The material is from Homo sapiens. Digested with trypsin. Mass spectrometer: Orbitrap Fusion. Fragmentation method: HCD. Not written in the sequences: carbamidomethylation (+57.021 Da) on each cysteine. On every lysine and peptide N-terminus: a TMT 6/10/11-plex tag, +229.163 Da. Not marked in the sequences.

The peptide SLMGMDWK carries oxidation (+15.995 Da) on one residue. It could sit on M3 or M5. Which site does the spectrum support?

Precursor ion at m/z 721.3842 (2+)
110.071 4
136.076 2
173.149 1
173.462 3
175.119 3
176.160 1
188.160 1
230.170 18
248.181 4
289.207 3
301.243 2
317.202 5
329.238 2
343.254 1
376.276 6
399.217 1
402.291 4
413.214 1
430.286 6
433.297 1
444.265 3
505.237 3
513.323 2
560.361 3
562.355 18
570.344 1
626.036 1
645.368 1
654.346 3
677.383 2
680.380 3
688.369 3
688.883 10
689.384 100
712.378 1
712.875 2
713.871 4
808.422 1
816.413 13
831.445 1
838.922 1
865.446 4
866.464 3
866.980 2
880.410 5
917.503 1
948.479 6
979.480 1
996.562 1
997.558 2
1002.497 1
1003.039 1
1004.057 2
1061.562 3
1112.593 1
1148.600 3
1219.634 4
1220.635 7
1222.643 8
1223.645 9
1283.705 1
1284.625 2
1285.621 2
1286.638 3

Agreement with y4 at 808.422 and y5 at 865.446 is found for M3 but not for M5. site: M3 | peptide: SLM[Oxidation]GMDWK.

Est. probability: 0.99
Peak assignments:
230.170	intact tag
289.207	a1
317.202	b1
376.276	y1
402.291	a2
430.286	b2
513.323	b3-CH4SO
562.355	y2
570.344	b4-CH4SO
677.383	y3
689.384	parent-CH4SO 2+
712.378	parent-H2O 2+
712.875	parent-NH3 2+
808.422	y4
816.413	b6-CH4SO
865.446	y5
880.410	b6
948.479	y6-CH4SO
1002.497	b7-CH4SO
1061.562	y7-CH4SO